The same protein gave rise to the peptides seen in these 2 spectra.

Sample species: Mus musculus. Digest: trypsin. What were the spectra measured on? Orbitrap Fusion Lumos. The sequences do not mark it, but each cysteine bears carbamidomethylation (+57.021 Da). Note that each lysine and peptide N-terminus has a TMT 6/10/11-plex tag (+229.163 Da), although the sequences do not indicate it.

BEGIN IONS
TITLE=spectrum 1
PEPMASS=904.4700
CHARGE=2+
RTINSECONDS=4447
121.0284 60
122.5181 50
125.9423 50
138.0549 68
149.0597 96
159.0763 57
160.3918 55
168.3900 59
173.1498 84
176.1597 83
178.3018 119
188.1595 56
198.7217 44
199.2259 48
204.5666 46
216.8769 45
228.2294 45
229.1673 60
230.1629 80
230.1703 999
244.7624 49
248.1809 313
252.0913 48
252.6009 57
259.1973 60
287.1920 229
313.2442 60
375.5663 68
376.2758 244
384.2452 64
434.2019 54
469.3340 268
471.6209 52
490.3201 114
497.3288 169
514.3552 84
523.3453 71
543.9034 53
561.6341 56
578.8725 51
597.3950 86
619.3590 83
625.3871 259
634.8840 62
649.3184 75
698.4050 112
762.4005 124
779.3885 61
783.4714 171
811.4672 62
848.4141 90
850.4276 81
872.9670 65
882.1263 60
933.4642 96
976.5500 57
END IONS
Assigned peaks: y1 = 376.2758, y2 = 490.3201, y3 = 619.3590, y4 = 779.3885, y5 = 850.4276, b1 = 287.1920, b2 = 384.2452, b3 = 497.3288, b4 = 625.3871, b5 = 811.4672, y6-CH4SO = 933.4642, a1 = 259.1973, a3 = 469.3340, a4 = 597.3950, a5 = 783.4714, whole tag = 230.1703
Call: GPIQWM[+15.9949]ACENK, very strong

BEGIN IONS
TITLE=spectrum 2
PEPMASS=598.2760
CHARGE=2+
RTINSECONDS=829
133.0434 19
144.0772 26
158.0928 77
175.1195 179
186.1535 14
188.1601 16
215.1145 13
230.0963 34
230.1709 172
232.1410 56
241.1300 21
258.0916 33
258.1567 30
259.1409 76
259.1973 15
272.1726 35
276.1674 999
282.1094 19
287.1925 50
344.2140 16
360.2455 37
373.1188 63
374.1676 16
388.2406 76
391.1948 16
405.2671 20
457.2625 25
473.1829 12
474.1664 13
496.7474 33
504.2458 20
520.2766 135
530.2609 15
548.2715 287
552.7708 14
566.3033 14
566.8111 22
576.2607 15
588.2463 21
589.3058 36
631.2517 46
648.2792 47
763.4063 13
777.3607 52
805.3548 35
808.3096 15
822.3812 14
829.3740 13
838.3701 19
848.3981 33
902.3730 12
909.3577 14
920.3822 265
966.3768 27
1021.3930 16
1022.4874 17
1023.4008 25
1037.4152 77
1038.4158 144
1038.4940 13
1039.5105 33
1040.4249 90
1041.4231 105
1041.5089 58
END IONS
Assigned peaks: y1 = 175.1195, y2 = 276.1674, y3 = 391.1948, y5 = 648.2792, y6 = 808.3096, y7 = 909.3577, b1 = 287.1925, b2 = 388.2406, b3 = 548.2715, b5 = 805.3548, b6 = 920.3822, y1-NH3 = 158.0928, y2-H2O = 258.1567, y2-NH3 = 259.1409, y3-NH3 = 374.1676, y5-NH3 = 631.2517, b3-H2O = 530.2609, b6-H2O = 902.3730, a1 = 259.1973, a2 = 360.2455, a3 = 520.2766, a5 = 777.3607, CP-CO internal = 230.0963, CP internal = 258.0916, PCD internal = 373.1188, PCDT internal = 474.1664, Imm-C(cam) = 133.0434, whole tag = 230.1709
Call: GTCPCDTR, very strong

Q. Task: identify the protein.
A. Voltage-dependent calcium channel subunit alpha-2/delta-1 (Cacna2d1, O08532).

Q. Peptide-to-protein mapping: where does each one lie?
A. GPIQWMACENK (397-407), GTCPCDTR (1022-1029).

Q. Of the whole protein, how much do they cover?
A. 19 of 1103 residues covered (2%).